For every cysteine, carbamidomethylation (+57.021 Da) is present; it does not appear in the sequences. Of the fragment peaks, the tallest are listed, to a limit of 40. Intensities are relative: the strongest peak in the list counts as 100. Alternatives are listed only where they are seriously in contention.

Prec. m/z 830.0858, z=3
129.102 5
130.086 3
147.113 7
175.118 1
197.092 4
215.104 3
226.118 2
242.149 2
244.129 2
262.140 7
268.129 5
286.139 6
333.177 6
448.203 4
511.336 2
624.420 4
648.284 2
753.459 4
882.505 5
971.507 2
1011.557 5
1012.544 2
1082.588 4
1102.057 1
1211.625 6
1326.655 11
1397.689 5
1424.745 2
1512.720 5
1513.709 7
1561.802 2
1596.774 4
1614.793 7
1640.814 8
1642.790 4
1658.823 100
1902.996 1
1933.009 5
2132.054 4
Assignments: 147.113 (y1) | 971.507 (y10) | 1424.745 (y14) | 1561.802 (y15) | 1902.996 (y18) | 2132.054 (y20) | 1102.057 (y21++) | 215.104 (b2) | 286.139 (b3) | 1614.793 (b15) | 129.102 (y1-H2O) | 130.086 (y1-NH3) | 197.092 (b2-H2O) | 268.129 (b3-H2O) | 1596.774 (b15-H2O)
Peptide: (ac)-ATAANDVELHRAPEPEGGALQTAK, 90%
Modifications: acetylation on the N-terminus; Chemical formula: C105H170N32O38; Calculated mass: 2487.2354 Da; Mass error: +0.1 ppm; Cleavages seen: 9 of 23; Source protein: Carrier protein YMC1 (BJF96_g4202, A0A2J8EUA9); Residues: 2-25; Observed mass: 2487.236 Da

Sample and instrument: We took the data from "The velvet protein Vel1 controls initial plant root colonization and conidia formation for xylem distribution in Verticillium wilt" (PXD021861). This one is from Verticillium dahliae JR2. Conditions of this sample: strain: JR2; material: mycelium; medium: potato dextrose medium; time: 72 h growth; extract: GFP-Trap affinity pull-down. Proteolysis was carried out with trypsin. Data were collected on Q Exactive HF. Fragment m/z values are singly charged equivalents where a charge could be assigned, and as recorded otherwise.